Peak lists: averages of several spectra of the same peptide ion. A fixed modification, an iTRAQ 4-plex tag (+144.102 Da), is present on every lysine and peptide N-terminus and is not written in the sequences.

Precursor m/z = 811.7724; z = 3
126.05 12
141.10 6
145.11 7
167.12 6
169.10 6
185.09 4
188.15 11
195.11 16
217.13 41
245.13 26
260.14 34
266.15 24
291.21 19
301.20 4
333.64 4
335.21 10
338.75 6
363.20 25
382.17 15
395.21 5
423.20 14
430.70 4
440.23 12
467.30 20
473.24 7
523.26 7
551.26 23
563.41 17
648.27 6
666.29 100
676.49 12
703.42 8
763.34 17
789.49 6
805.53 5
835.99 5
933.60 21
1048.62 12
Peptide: DYQDPPPAPFIDGAELKK (confidence 99%)
Modified residues: only the fixed ones; Molecular formula: C104[13C]9H173N24[15N]3O32; Matched intensity: 86%; Backbone bonds with an ion: 12 of 17; Species: Arabidopsis thaliana
Ion assignments: 291.21 [y1 +K] | 563.41 [y2 +K] | 676.49 [y3 +L] | 338.75 [y3^2] | 805.53 [y4 +E] | 933.60 [y6 +GA] | 467.30 [y6^2] | 1048.62 [y7 +D] | 703.42 [y10^2 +PFI] | 835.99 [y13^2 +PPA] | 260.14 [b1 +D] | 423.20 [b2 +Y] | 551.26 [b3 +Q] | 666.29 [b4 +D] | 763.34 [b5 +P] | 648.27 [b4-H2O] | 395.21 [a2] | 523.26 [a3] | 141.10 [int(PA-CO)] | 167.12 [int(PP-CO)] | 169.10 [int(PA)] | 195.11 [int(PP)] | 217.13 [int(PF-CO)] | 245.13 [int(PF)] | 266.15 [int(PPA)] | 363.20 [int(PPPA)] | 473.24 [int(PFID)] | 145.11 [whole tag]

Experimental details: Taxonomy: Arabidopsis thaliana. The method of fragmentation was HCD.